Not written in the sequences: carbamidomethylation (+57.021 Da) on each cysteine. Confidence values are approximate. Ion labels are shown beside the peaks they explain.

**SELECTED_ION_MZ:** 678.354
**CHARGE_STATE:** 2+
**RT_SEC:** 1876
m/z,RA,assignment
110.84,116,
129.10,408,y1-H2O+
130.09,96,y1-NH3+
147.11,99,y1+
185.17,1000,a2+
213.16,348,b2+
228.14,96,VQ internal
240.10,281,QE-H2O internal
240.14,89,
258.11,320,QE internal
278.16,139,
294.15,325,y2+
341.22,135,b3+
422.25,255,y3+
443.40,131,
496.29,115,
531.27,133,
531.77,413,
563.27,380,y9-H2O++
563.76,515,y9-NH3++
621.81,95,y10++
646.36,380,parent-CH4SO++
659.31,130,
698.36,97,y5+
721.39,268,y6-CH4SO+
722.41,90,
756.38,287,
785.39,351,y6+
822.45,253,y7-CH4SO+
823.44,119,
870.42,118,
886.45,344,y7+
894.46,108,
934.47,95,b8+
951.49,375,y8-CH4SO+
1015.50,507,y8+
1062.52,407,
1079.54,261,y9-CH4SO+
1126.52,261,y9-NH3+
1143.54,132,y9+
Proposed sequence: IVQETSFEKM[Oxidation]K (confidence 99%)
Modifications: oxidation on M10
Formula: C59H98N14O20S
Calculated monoisotopic mass: 1354.6803 Da
Matched intensity: 76%
From protein: Sulfotransferase 1C2 (SULT1C2, O00338)
Location: 224-234
Measured neutral mass: 1354.693 Da
Stretches of unproven order: F7-E8

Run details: Material from Homo sapiens was analysed. Proteins were cut into peptides with trypsin. The fragmentation method was HCD.